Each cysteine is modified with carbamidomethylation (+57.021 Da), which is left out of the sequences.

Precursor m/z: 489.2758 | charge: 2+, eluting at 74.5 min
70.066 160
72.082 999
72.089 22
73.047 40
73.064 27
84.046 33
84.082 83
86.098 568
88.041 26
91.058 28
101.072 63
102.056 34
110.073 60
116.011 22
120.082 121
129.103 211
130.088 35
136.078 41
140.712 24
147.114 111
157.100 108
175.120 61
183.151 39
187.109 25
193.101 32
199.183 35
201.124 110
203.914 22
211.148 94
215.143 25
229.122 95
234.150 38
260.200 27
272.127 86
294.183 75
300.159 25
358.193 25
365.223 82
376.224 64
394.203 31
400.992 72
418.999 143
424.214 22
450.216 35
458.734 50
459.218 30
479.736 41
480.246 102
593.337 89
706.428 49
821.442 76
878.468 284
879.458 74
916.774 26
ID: VGDLLDAFK
Est. probability: 0.99
Modifications: none; Calculated monoisotopic mass: 976.5229 Da; Precursor mass error: +14.4 ppm; Explained intensity: 68%; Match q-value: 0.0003; Termini: one end was not made by the enzyme; Order not fixed by the main ion series: none
Fragment ions:
70.066 160 unassigned
72.082 999 immonium V
72.089 22 unassigned
73.047 40 unassigned
73.064 27 unassigned
84.046 33 unassigned
84.082 83 immonium K-NH3
86.098 568 immonium L/I
88.041 26 immonium D
91.058 28 unassigned
101.072 63 unassigned
102.056 34 unassigned
110.073 60 unassigned
116.011 22 unassigned
120.082 121 immonium F
129.103 211 a(2)
130.088 35 y(1)-NH3
136.078 41 unassigned
140.712 24 unassigned
147.114 111 y(1)
157.100 108 b(2)
175.120 61 unassigned
183.151 39 unassigned
187.109 25 unassigned
193.101 32 unassigned
199.183 35 unassigned
201.124 110 internal DL-CO
203.914 22 unassigned
211.148 94 unassigned
215.143 25 unassigned
229.122 95 internal DL
234.150 38 unassigned
260.200 27 unassigned
272.127 86 b(3)
294.183 75 y(2)
300.159 25 internal LDA
358.193 25 unassigned
365.223 82 y(3)
376.224 64 unassigned
394.203 31 unassigned
400.992 72 unassigned
418.999 143 unassigned
424.214 22 unassigned
450.216 35 unassigned
458.734 50 unassigned
459.218 30 unassigned
479.736 41 unassigned
480.246 102 y(4)
593.337 89 y(5)
706.428 49 y(6)
821.442 76 y(7)
878.468 284 y(8)
879.458 74 unassigned
916.774 26 unassigned

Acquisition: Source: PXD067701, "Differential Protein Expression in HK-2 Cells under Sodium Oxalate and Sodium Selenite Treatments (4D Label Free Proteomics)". The sample material stems from Homo sapiens. Sample conditions: strain: HK-2; material: cells. Digested with trypsin. Setup: Q Exactive, HCD.